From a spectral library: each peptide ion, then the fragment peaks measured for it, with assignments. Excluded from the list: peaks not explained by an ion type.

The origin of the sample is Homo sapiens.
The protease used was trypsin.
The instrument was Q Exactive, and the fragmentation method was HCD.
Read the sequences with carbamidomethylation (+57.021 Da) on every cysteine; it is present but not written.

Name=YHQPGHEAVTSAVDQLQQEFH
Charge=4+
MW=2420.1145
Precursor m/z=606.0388
mass           Intensity [%]  ion
630.79         100            b12-H2O^2
301.13         87             b2
156.08         73             y1
671.28         67             y5-NH3
595.28         64             b11-H2O^2
639.80         61             b12^2
460.71         58             b8^2
429.19         53             b3
510.24         46             b9^2
303.15         45             y2
543.22         40             y4-NH3
604.28         33             b11^2
688.31         32             y5
801.39         31             y6
244.09         29             int(DQ)
670.30         28             y5-H2O
560.25         27             y4
689.33         27             b13^2
551.76         25             b10-H2O^2
560.76         25             b10^2
432.19         24             y3
746.85         19             b14^2
542.24         18             y4-H2O
240.10         18             int(QE-H2O)
414.18         17             y3-H2O
425.19         17             b7^2
1019.47        16             b9
215.10         14             int(VD)
285.14         14             y2-H2O
912.43         13             y7-NH3
242.15         11             int(QL)
492.22         11             int(PGHEA)
920.40         10             b8
273.14         10             a2
591.29         10             int(PGHEAV)
136.08         10             imm(Y)
335.65         9              y5-H2O^2
1044.48        9              y8
810.88         9              b15^2
171.11         9              int(AV)
143.12         8              int(AV-CO)
258.11         8              int(QE)
END
Probability: 99%